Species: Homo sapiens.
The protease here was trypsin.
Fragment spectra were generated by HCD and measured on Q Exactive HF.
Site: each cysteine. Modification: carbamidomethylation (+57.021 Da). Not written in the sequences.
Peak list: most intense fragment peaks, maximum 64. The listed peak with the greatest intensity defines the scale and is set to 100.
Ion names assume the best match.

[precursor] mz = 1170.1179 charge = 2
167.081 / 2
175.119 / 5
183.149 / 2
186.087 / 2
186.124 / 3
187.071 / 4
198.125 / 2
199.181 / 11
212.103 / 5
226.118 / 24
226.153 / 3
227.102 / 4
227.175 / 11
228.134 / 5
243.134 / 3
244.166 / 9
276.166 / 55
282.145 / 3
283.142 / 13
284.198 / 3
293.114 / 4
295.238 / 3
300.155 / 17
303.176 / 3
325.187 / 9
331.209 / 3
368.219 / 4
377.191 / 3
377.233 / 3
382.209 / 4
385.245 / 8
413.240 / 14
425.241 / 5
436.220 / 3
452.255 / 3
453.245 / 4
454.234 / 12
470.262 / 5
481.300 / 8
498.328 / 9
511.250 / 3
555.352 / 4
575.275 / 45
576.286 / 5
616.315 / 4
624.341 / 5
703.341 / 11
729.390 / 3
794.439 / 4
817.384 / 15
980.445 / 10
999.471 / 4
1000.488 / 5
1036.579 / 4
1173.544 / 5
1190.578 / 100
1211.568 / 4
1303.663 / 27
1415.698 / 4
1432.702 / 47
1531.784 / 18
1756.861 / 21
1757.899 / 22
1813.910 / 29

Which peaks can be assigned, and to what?
175.119 y1, 187.071 internal EG, 198.125 internal PQ-28, 199.181 a2, 226.118 internal PQ, 227.175 b2, 228.134 internal QV, 243.134 internal LE, 276.166 y2, 282.145 internal LEG-18, 283.142 internal GPQ, 300.155 internal LEG, 325.187 internal PQV, 382.209 internal GPQV, 385.245 a4, 413.240 b4, 470.262 internal QVEL, 575.275 y5, 703.341 y6, 817.384 y7, 980.445 y8, 1036.579 b10, 1173.544 y10-17, 1190.578 y10, 1303.663 y11, 1415.698 y12-17, 1432.702 y12, 1531.784 y13, 1756.861 y15, 1813.910 y16

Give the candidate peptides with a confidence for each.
{"ILEGLGPQVELPLYNQPSDTR": "99%"}

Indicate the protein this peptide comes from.
Nuclear receptor corepressor 2 (NCOR2, Q9Y618), residues 244 to 264.

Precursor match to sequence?
With a calculated m/z of 1170.1157, the error comes to +1.9 ppm.